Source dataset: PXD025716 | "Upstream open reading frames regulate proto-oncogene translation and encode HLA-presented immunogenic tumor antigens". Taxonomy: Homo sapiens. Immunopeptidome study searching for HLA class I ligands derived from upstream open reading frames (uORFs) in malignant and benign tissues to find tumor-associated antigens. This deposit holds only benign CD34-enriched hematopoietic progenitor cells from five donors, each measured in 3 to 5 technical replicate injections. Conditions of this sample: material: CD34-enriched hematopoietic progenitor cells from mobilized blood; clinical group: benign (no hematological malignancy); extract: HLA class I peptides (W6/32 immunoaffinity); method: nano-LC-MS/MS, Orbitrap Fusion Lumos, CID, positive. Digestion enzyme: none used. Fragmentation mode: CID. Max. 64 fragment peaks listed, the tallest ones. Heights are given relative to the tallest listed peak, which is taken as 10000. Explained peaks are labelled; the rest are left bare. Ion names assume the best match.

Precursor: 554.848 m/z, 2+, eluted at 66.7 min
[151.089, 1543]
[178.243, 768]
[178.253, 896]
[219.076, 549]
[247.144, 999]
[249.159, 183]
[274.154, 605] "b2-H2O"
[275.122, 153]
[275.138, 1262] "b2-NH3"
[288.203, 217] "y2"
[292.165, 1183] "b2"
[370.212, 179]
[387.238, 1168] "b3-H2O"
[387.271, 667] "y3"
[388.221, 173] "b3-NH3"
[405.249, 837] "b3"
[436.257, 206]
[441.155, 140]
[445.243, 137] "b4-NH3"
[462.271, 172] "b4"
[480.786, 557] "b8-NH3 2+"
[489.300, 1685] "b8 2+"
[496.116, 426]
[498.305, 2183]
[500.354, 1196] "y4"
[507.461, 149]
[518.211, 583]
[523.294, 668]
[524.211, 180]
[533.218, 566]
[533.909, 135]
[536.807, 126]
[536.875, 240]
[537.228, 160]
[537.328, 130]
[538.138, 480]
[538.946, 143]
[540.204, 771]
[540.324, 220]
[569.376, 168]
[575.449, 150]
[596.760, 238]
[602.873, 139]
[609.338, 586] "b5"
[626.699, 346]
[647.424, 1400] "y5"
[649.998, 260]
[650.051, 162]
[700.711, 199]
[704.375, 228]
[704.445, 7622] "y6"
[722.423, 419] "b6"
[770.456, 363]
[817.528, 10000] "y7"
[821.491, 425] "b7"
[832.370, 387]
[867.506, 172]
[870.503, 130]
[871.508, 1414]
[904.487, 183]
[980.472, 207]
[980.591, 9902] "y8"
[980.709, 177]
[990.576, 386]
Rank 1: KYIGFLVRL [99%]
Molecular formula: C55H89N13O11
Calculated monoisotopic mass: 1107.6805 Da
Matched intensity: 69%
Protein: Protein lyl-1 (LYL1, P12980)
Precursor neutral mass: 1107.681 Da